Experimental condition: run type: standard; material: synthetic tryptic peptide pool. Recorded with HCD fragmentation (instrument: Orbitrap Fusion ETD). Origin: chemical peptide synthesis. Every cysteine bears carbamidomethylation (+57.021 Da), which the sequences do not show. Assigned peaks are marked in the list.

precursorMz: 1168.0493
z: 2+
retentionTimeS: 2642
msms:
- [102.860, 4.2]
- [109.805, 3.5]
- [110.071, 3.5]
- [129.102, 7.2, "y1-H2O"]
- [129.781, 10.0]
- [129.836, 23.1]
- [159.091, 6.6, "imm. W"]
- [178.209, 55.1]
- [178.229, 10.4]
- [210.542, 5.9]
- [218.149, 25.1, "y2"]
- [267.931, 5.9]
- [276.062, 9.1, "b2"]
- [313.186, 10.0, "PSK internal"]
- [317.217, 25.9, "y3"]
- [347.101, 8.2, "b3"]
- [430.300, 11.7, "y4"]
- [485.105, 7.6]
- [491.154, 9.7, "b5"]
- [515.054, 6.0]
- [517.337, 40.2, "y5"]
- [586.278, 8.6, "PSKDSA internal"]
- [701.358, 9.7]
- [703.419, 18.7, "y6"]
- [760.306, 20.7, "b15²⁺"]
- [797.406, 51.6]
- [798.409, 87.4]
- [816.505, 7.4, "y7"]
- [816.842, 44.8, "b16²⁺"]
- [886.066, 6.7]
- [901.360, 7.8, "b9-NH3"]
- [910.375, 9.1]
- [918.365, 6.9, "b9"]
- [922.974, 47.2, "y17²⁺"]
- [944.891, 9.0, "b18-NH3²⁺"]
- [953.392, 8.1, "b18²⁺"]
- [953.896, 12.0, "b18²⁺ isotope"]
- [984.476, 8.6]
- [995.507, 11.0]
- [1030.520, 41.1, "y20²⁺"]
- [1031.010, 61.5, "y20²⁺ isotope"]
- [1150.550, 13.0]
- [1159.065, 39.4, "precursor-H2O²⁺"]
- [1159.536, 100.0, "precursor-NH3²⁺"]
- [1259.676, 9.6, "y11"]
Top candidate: CDAGSPSKDSAAEENLWSLVAK
Reliability: 0.99
PTMs: only the fixed ones | Molecular formula: C98H155N27O37S | Monoisotopic mass: 2334.0798 Da | Mass error: +1.8 ppm | Matched intensity: 64% | Bond coverage: 11 of 21 | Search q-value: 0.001 | Neutral mass: 2334.084 Da | Residues whose order the peaks leave open: C1-D2, G4-S5, P6-D9, S10-A11, A12-N15, A21-K22